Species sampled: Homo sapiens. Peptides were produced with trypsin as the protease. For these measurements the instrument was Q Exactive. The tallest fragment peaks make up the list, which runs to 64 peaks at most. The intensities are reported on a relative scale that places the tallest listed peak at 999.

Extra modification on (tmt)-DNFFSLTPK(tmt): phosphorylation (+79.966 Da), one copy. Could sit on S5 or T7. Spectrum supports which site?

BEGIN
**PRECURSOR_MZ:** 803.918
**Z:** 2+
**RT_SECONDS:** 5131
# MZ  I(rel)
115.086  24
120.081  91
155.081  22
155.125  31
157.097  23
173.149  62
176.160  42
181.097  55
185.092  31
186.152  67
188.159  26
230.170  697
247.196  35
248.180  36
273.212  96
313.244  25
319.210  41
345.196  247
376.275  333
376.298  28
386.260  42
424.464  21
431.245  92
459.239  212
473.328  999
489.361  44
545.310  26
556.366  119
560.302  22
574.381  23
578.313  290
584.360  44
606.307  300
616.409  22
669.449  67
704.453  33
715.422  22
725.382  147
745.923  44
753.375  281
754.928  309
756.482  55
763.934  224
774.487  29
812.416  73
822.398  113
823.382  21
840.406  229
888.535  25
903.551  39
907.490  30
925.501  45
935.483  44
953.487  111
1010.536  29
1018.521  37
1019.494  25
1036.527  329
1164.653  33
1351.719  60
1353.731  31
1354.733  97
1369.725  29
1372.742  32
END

T7, not S5, is consistent with b5 at 840.406 and b6 at 953.487. The modification lies on T7, hence (tmt)-DNFFSLT(ph)PK(tmt).

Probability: 0.99
Explained peaks: F immonium (120.08), whole tag (230.17), b1 (345.20), y1 (376.28), a2 (431.25), b2 (459.24), y2 (473.33), y3-H3PO4 (556.37), a3 (578.31), b3 (606.31), y4-H3PO4 (669.45), a4 (725.38), b4 (753.38), p-H3PO4++ (754.93), y5-H3PO4 (756.48), a5 (812.42), b5-H2O (822.40), b5-NH3 (823.38), b5 (840.41), y6-H3PO4 (903.55), a6 (925.50), b6-H2O (935.48), b6 (953.49), b7-H3PO4 (1036.53), y8-H3PO4 (1164.65)